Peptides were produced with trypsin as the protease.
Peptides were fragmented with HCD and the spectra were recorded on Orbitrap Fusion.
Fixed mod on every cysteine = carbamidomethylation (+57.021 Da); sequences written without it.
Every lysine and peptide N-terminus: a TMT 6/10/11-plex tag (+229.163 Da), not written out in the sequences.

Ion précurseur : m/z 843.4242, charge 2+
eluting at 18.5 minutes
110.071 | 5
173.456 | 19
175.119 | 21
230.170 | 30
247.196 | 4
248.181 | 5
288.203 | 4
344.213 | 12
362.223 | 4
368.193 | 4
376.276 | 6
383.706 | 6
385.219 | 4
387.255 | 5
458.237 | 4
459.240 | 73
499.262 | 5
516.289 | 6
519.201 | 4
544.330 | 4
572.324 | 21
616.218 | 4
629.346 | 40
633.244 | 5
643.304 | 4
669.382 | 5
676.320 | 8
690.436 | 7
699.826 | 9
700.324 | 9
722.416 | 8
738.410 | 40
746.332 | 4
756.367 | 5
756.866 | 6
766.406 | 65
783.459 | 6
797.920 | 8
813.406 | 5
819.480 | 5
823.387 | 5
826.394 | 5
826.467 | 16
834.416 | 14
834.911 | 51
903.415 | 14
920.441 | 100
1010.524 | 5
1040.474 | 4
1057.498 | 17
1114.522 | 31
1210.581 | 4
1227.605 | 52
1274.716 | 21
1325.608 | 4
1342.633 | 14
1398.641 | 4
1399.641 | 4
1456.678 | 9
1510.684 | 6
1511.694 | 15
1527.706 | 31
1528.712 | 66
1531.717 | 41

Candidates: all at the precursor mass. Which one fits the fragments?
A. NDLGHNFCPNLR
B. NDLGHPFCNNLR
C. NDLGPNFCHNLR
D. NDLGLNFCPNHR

Option: B; peptide: NDLGHPFCNNLR. How many b and y ions does each candidate match? 15 for A, 19 for B, 13 for C and 10 for D.

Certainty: 0.99
Fragment annotation: {"y7": 920.441, "b2": 459.240, "b5": 766.406, "y10": 1227.605, "prec-NH3++": 834.911, "b4": 629.346, "a5": 738.410, "y9": 1114.522, "whole tag": 230.170, "y1": 175.119, "b3": 572.324, "y8": 1057.498, "prec-H2O++": 834.416, "y11": 1342.633, "y7-NH3": 903.415, "b1": 344.213, "b10++ isotope": 700.324, "b10++": 699.826, "y5": 676.320, "y4": 516.289, "b11++ isotope": 756.866, "Imm-H": 110.071, "b11++": 756.367, "int(PFCNN)": 633.244, "y6": 823.387, "y4-NH3": 499.262, "b7": 1010.524, "y3-NH3": 385.219, "b10 isotope": 1399.641, "int(PFCNNL)": 746.332, "a3": 544.330, "b10": 1398.641, "y11-NH3": 1325.608, "int(PFCN)": 519.201, "y10-NH3": 1210.581, "y2": 288.203, "y8-NH3": 1040.474}